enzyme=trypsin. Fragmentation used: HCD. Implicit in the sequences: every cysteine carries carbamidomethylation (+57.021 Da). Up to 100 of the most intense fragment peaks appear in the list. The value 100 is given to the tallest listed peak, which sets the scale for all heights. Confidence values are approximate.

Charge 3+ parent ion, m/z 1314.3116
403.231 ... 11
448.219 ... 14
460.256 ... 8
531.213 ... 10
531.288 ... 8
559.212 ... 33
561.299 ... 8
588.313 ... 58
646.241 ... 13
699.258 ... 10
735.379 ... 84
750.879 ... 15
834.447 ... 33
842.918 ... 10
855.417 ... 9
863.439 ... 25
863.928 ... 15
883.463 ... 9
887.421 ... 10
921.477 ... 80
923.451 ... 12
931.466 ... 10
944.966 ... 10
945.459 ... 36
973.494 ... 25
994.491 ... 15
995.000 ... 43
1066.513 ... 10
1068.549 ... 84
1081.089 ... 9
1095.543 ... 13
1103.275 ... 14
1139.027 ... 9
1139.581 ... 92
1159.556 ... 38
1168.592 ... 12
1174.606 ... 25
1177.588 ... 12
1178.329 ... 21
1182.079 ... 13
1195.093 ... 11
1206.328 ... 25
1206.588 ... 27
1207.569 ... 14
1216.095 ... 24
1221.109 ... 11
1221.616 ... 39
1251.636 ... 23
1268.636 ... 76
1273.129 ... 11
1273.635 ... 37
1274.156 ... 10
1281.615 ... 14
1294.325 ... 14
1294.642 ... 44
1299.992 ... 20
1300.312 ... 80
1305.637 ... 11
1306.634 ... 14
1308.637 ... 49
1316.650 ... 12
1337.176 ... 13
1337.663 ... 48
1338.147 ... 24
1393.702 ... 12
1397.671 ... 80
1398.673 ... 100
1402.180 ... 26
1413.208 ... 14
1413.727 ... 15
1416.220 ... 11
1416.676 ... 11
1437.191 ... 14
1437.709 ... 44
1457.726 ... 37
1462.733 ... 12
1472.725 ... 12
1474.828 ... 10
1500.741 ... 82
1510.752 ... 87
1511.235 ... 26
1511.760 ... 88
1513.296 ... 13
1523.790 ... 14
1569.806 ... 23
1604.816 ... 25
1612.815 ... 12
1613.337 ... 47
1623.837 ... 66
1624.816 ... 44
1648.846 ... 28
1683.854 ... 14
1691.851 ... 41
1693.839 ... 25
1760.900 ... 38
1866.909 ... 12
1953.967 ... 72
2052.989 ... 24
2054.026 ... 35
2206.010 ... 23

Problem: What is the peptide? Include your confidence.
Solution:
* (carb)-FACHSASLTVRNLPQYVSNELLEEAFSVFGQVER - near certain, 99%

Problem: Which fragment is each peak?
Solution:
403.231 y3
531.288 y4
588.313 y5
735.379 y6
834.447 y7
921.477 y8
1068.549 y9
1139.581 y10
1268.636 y11
1397.671 y12
1510.752 y13
1623.837 y14
1866.909 y16
1953.967 y17
2052.989 y18
1221.109 y21^2
1612.815 y28^2
1691.851 y30^2
559.212 b4
646.241 b5
1273.635 b11
1500.741 b13
750.879 b13^2
863.439 b15^2
944.966 b16^2
994.491 b17^2
1159.556 b20^2
1216.095 b21^2
1337.176 b23^2
1437.191 b25^2
561.299 y10-H2O^2
699.258 b6-H2O
1207.569 b21-NH3^2
531.213 a4
1308.637 parent-NH3^3
1398.673 y12 13C
1511.760 y13 13C

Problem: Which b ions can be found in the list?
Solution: b4, b5, b11, b13, b15, b16, b17, b20, b21, b23 and b25.

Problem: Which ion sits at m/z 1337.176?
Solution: m/z 1337.176 is due to b23^2, that is, the first 23 residues (FACHSASLTVRNLPQYVSNELLE), charge 2+.

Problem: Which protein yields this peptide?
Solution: Non-POU domain-containing octamer-binding protein (NONO, Q15233), residues 143 to 176.